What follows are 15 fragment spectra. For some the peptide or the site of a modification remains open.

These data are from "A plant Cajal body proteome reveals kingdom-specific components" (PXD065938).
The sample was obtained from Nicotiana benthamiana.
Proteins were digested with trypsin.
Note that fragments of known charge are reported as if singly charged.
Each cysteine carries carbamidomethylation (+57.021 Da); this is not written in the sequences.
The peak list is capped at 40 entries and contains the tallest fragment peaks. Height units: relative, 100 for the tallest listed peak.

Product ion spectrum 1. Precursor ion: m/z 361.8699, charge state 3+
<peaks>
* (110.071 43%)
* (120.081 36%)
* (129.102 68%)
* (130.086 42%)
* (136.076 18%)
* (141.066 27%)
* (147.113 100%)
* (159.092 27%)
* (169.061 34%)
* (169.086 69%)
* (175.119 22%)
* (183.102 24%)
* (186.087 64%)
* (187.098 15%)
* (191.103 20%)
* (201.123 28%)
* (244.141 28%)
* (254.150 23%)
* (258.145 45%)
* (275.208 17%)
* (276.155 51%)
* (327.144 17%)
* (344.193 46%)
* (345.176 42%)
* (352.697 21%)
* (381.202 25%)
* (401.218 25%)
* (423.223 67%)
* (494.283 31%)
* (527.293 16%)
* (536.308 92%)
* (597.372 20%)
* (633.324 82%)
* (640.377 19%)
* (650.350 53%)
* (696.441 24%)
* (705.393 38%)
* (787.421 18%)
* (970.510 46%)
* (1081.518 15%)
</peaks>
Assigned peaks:
147.113	y1
275.208	y2
527.293	y4
640.377	y5
276.155	y6^3
970.510	y8
201.123	b2
258.145	b3
129.102	y1-18
130.086	y1-17
110.071	imm(H)
159.092	imm(W)
Best hit: ISGWLHDKK 99%
Mods: none

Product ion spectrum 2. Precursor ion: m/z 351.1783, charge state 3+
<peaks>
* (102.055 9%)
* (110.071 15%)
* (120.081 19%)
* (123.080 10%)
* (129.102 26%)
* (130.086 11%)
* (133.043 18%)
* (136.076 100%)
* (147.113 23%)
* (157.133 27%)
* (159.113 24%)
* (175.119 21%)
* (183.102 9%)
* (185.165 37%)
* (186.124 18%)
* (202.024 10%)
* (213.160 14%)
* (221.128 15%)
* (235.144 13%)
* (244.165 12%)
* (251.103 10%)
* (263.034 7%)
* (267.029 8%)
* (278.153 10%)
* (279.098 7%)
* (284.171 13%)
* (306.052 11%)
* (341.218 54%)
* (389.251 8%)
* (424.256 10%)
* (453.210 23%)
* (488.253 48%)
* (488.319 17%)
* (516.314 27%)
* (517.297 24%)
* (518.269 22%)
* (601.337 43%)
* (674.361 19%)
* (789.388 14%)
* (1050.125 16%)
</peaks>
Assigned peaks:
147.113	y1
284.171	y2
518.269	y4
674.361	y6
789.388	y7
453.210	b8^2
129.102	y1-18
130.086	y1-17
235.144	a2
110.071	imm(H)
136.076	imm(Y)
Best hit: VYDGVYAHK 99%
Mods: none

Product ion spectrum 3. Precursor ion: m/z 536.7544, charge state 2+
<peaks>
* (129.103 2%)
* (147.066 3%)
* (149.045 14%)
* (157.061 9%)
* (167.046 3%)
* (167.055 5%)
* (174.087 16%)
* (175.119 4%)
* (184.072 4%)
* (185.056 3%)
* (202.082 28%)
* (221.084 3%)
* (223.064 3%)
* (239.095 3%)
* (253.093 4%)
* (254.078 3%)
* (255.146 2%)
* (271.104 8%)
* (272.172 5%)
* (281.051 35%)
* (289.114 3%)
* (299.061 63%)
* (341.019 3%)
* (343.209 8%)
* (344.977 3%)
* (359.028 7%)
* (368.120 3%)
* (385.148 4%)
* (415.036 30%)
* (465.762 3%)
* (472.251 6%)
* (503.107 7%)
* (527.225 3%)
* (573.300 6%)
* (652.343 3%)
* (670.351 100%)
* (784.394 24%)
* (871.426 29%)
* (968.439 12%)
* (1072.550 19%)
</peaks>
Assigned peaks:
175.119	y1
272.172	y2
343.209	y3
472.251	y4
573.300	y5
670.351	y6
784.394	y7
871.426	y8
202.082	b2
289.114	b3
255.146	y2-17
652.343	y6-18
184.072	b2-18
185.056	b2-17
271.104	b3-18
385.148	b4-18
174.087	a2
Best hit: NSSNPTEAPR 99%
Mods: none

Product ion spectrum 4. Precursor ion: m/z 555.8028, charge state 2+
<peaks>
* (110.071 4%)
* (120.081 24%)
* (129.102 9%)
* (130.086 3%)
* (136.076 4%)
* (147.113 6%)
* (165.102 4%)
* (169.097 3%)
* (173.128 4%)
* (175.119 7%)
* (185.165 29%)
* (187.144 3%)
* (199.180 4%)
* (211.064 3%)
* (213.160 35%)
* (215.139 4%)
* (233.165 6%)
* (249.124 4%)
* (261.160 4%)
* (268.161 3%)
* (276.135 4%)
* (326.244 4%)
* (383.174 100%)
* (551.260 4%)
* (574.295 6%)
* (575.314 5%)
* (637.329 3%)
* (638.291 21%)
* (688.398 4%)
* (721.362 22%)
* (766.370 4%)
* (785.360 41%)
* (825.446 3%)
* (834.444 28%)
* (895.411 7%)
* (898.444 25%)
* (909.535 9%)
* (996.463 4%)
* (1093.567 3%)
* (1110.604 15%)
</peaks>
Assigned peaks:
175.119	y1
551.260	y4
276.135	y4^2
638.291	y5
785.360	y6
898.444	y7
213.160	b2
326.244	b3
688.398	b6
574.295	y5-64
721.362	y6-64
834.444	y7-64
185.165	a2
233.165	internal IF-28
261.160	internal IF
120.081	imm(F)
Best hit: VLIFSQM(+15.99)TR 80%; or VLLFSQM(+15.99)TR 20%
Leucine and isoleucine cannot be told apart here.

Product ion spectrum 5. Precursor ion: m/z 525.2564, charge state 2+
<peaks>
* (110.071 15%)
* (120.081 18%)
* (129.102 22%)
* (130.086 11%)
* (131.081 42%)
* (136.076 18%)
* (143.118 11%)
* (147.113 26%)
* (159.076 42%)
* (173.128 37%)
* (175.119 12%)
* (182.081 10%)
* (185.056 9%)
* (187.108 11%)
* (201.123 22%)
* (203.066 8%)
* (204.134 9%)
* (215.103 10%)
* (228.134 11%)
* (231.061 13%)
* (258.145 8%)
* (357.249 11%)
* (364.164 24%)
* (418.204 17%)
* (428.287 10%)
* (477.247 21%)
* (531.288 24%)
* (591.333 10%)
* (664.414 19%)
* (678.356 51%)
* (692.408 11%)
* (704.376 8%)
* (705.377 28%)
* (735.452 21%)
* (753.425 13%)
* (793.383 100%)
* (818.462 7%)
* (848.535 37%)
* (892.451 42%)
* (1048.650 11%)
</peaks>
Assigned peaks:
182.081	y1
228.134	b3
129.102	a2
110.071	imm(H)
120.081	imm(F)
136.076	imm(Y)
Best hit: VGAIHFNEY 90%
Mods: none

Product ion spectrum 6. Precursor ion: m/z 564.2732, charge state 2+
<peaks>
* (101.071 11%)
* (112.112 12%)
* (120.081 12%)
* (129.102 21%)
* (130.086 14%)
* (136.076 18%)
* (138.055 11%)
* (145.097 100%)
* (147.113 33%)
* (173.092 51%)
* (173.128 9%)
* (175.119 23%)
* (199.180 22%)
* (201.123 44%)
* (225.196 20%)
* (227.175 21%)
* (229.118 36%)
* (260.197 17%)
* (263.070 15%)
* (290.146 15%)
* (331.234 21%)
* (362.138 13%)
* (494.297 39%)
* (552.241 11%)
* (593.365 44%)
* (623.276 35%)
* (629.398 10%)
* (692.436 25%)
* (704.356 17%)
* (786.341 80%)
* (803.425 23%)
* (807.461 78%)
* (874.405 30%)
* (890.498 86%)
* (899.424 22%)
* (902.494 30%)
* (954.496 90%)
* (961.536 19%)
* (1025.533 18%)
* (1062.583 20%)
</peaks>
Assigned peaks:
175.119	y1
290.146	y2
552.241	y4
623.276	y5
786.341	y6
899.424	y7
229.118	b2
201.123	a2
120.081	imm(F)
136.076	imm(Y)
Best hit: DLIYAFDDR 99%
Mods: none

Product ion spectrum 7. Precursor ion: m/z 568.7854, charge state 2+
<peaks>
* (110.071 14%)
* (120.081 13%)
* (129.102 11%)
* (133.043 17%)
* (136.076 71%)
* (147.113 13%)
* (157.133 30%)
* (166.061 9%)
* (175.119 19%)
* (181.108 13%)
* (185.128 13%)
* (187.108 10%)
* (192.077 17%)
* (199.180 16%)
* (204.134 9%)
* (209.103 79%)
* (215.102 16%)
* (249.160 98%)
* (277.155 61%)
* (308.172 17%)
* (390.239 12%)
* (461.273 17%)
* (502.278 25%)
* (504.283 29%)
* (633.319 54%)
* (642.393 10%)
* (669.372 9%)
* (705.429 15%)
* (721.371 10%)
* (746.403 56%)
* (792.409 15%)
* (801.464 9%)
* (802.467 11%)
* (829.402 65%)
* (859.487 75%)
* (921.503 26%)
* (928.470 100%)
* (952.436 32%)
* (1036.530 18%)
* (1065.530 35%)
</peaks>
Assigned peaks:
175.119	y1
669.372	y5
829.402	y6
928.470	y7
1065.530	y8
209.103	b2
308.172	b3
181.108	a2
110.071	imm(H)
120.081	imm(F)
133.043	imm(C(cam))
Best hit: AHVCSFFIR 99%
Mods: only the fixed ones

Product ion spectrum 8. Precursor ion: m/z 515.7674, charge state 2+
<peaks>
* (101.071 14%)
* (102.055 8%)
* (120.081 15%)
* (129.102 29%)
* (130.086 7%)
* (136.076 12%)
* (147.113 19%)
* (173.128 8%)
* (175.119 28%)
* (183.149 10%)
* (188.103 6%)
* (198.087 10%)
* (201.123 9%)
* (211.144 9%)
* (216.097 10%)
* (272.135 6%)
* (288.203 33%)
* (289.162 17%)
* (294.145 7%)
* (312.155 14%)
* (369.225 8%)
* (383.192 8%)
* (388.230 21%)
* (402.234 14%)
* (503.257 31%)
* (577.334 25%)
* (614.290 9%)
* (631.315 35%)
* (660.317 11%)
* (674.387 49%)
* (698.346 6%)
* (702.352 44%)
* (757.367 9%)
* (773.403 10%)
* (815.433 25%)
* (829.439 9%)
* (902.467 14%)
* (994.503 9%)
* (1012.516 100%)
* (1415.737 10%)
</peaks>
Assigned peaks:
175.119	y1
289.162	y3
388.230	y4
503.257	y5
631.315	y6
702.352	y7
815.433	y8
902.467	y9
216.097	b2
272.135	y3-17
614.290	y6-17
198.087	b2-18
312.155	b3-17
383.192	b4-17
101.071	a1
188.103	a2
173.128	internal SL-28
201.123	internal SL
Best hit: QSLAQDVGGR 99%
Mods: none

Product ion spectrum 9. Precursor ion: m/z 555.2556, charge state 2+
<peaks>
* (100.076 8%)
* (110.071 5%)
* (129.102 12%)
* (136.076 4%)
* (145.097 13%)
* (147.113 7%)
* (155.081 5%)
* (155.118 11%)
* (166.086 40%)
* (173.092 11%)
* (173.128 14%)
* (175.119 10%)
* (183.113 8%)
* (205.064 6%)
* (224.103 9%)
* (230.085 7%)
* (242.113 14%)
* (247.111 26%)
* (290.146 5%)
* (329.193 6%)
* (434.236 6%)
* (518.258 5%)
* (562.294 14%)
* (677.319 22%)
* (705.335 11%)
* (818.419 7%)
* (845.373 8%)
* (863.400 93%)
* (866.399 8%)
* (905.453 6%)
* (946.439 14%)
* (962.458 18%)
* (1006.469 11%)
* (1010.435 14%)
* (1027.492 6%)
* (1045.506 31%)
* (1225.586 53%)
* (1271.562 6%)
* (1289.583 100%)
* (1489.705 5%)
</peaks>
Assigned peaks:
175.119	y1
434.236	y4
562.294	y5
677.319	y6
863.400	y7
1010.435	y8
247.111	b2
946.439	y8-64
183.113	b2-64
Best hit: VM(+15.99)WDQTTGR 99%
Mods: oxidation on M2

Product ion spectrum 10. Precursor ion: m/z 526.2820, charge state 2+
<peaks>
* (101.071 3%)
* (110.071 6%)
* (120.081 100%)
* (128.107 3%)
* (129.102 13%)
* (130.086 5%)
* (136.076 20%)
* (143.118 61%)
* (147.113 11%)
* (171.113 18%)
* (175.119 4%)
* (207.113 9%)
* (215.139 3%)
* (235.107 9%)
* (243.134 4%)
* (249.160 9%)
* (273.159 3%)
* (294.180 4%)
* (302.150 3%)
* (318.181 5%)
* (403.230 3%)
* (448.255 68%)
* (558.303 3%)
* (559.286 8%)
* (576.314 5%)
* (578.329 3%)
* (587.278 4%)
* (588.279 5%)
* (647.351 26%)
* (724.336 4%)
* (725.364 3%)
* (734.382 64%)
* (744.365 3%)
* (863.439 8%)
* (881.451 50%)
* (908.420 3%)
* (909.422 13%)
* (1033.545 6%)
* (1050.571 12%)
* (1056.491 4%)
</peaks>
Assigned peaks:
147.113	y1
294.180	y2
448.255	y4
576.314	y5
647.351	y6
734.382	y7
881.451	y8
171.113	b2
318.181	b3
129.102	y1-18
130.086	y1-17
559.286	y5-17
863.439	y8-18
587.278	b6-17
143.118	a2
207.113	internal FS-28
235.107	internal FS
302.150	internal PGF
101.071	imm(Q)
120.081	imm(F)
Best hit: GLFSAQPGFK 99%
Mods: none

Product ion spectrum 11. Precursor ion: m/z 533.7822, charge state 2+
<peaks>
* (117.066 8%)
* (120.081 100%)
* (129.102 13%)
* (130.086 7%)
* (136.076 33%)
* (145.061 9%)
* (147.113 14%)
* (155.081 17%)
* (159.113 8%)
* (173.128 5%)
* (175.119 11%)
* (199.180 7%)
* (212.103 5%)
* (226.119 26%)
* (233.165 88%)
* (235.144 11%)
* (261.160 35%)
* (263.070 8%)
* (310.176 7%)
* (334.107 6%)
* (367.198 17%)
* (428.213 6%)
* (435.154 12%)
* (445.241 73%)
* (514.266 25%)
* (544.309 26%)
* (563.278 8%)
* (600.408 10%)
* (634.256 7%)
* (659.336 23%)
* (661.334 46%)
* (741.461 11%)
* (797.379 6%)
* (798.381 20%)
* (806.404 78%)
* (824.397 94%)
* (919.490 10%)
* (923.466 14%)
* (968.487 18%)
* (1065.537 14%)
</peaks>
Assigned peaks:
147.113	y1
445.241	y4
544.309	y5
659.336	y6
806.404	y7
919.490	y8
261.160	b2
129.102	y1-18
130.086	y1-17
428.213	y4-17
233.165	a2
212.103	internal PN
120.081	imm(F)
Best hit: FLFDVPNSK 99%
Mods: none

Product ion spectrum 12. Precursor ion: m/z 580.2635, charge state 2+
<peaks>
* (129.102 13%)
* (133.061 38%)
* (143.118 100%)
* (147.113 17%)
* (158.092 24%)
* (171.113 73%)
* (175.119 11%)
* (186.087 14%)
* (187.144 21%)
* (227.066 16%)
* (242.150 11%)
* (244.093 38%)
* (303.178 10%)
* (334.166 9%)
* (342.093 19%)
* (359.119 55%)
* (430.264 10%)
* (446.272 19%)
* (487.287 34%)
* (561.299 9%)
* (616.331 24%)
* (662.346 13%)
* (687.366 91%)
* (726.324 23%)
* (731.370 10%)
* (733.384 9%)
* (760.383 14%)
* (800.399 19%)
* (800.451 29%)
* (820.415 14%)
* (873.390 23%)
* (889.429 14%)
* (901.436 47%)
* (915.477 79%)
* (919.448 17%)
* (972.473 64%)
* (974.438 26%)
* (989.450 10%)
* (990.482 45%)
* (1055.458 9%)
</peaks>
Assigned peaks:
147.113	y1
726.324	y5
873.390	y6
974.438	y7
186.087	b2
129.102	y1-18
158.092	a2
Best hit: NATFCQQYK 90%
Mods: only the fixed ones

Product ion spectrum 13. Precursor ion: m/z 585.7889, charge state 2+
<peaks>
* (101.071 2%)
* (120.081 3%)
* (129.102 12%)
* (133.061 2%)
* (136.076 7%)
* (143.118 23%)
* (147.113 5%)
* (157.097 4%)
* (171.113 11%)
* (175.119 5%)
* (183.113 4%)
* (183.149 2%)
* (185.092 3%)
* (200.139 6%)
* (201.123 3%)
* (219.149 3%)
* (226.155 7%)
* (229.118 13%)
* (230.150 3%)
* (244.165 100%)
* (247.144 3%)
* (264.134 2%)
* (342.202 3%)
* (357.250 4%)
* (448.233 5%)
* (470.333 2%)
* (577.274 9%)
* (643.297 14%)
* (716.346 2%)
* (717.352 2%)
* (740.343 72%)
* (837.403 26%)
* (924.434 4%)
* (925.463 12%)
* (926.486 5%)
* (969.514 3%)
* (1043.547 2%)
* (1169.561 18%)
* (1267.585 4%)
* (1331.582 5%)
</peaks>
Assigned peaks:
175.119	y1
643.297	y5
740.343	y6
837.403	y7
924.434	y8
247.144	b2
219.149	a2
577.274	precursor-17^2
120.081	imm(F)
Best hit: VFSPPPPNCR 99%
Mods: only the fixed ones

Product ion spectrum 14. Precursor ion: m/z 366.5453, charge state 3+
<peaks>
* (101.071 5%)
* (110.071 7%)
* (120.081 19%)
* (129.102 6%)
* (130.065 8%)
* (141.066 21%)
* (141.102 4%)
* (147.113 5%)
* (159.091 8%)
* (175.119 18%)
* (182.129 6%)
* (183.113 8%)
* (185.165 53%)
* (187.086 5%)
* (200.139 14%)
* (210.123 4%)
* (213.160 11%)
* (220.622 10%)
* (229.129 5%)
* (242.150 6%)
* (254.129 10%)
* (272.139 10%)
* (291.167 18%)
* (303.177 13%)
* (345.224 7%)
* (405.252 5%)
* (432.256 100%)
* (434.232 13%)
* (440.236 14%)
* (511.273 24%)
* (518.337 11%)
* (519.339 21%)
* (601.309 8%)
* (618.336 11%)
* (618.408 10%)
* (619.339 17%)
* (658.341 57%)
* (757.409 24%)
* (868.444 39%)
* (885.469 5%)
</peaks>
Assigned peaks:
175.119	y1
303.177	y3
440.236	y4
220.622	y4^2
511.273	y5
658.341	y6
757.409	y7
885.469	y8
213.160	b2
229.129	y2-17
868.444	y8-17
185.165	a2
242.150	internal IQ
101.071	imm(Q)
110.071	imm(H)
120.081	imm(F)
Best hit: VIQVFAHGAR 99%
Mods: none

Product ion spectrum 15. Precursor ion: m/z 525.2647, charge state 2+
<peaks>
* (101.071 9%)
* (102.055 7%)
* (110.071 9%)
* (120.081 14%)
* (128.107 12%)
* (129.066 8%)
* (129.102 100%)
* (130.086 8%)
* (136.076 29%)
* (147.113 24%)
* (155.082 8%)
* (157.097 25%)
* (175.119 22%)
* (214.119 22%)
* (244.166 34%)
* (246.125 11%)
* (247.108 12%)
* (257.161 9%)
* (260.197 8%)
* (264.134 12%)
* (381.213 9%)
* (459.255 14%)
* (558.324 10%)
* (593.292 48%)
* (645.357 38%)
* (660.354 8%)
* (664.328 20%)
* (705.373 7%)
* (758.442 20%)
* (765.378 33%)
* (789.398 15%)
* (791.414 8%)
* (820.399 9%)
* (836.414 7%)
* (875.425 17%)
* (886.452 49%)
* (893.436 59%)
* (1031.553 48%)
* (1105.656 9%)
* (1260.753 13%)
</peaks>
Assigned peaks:
147.113	y1
381.213	y3
593.292	y5
664.328	y6
765.378	y7
836.414	y8
893.436	y9
157.097	b2
214.119	b3
130.086	y1-17
875.425	y9-18
129.102	a2
101.071	internal GA-28
129.066	internal GA
120.081	imm(F)
Best hit: GVGATAPDFSK 99%
Mods: none